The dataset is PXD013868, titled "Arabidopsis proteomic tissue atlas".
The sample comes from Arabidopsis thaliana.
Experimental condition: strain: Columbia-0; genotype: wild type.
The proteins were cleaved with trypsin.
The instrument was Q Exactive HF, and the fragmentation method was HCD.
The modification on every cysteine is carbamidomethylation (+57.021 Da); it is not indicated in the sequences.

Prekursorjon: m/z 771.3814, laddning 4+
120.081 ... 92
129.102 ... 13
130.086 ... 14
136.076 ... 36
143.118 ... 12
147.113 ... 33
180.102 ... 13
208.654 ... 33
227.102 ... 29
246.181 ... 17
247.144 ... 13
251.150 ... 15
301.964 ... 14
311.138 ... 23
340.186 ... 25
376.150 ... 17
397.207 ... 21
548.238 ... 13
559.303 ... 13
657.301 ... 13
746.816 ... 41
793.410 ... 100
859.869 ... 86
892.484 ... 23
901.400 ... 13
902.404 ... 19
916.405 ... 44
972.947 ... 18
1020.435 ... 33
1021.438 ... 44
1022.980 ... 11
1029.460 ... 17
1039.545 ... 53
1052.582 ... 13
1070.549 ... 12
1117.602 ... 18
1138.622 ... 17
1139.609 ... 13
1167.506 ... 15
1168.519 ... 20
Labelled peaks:
- 147.113: y1 +K
- 246.181: y2 +V
- 793.410: y7
- 397.207: y7²⁺
- 892.484: y8 +V
- 1039.545: y9 +F
- 1138.622: y10 +V
- 251.150: b2 +LH
- 746.816: b14²⁺
- 859.869: b16²⁺ +PE
- 916.405: b17²⁺ +L
- 972.947: b18²⁺ +L
- 129.102: y1-H2O
- 130.086: y1-NH3
- 227.102: int(PE)
- 247.144: int(VF)
- 340.186: int(PEL)
- 548.238: int(PFTSD)
- 120.081: immonium F
Candidate: LHSSGEHLESNEGDPELLVFVPFTSDVK (0.90)
Elemental formula: C137H208N34O47
Monoisotopic mass: 3081.4931 Da
Matched intensity: 62%
Cleavages seen: 10 of 27